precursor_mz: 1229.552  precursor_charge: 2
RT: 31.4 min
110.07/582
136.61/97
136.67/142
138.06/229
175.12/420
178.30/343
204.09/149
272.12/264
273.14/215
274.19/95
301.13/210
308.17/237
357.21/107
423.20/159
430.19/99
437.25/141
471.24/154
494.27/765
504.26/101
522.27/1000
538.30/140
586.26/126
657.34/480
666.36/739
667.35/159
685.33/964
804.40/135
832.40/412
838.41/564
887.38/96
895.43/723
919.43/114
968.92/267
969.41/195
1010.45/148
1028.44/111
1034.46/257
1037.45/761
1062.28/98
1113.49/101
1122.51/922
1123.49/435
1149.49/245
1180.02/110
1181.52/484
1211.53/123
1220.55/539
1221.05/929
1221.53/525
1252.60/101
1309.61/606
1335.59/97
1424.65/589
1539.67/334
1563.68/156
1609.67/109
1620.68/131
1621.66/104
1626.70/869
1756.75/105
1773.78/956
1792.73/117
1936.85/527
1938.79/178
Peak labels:
y1 +R: 175.12
y2 +V: 274.19
y3 +Y: 437.25
y4 +T: 538.30
y5 +Q: 666.36
y6 +D[Carbamidomethyl]: 838.41
y7 +G: 895.43
y8 +D: 1010.45
y10 +GN: 1181.52
y11 +K: 1309.61
y12 +D: 1424.65
y13 +D: 1539.67
y14 +S: 1626.70
y15 +F: 1773.78
y15^2: 887.38
y16 +Y: 1936.85
y16^2: 968.92
y17^2 +H: 1037.45
y19^2 +GL: 1122.51
y20^2 +D: 1180.02
b3 +VDG: 272.12
b5 +LH: 522.27
b6 +Y: 685.33
b7 +F: 832.40
b8 +S: 919.43
b9 +D: 1034.46
b10 +D: 1149.49
b14: 1563.68
b15 +G: 1620.68
b16 +D[Carbamidomethyl]: 1792.73
y14-17: 1609.67
y15-17: 1756.75
y17-18^2: 1028.44
y19-18^2: 1113.49
b5-18: 504.26
a5: 494.27
a6: 657.34
a7: 804.40
precursor-18^2: 1220.55
precursor-17^2: 1221.05
HY-28 internal: 273.14
HY internal: 301.13
GLH internal: 308.17
DGLH internal: 423.20
GLHY internal: 471.24
H immonium: 110.07
Best candidate: VDGLHYFSDDKGNDGD[Carbamidomethyl]QTYVR
Conf.: about even, 55%
Runners-up: VDGLHYFSDDKGND[Carbamidomethyl]GDQTYVR (less likely, 30%)
Positional isomers that this scan does not fully resolve.
Neutral mass: 2457.089 Da

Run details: Proteolysis was carried out with trypsin. Fragmentation by HCD; spectra measured on Orbitrap Fusion Lumos.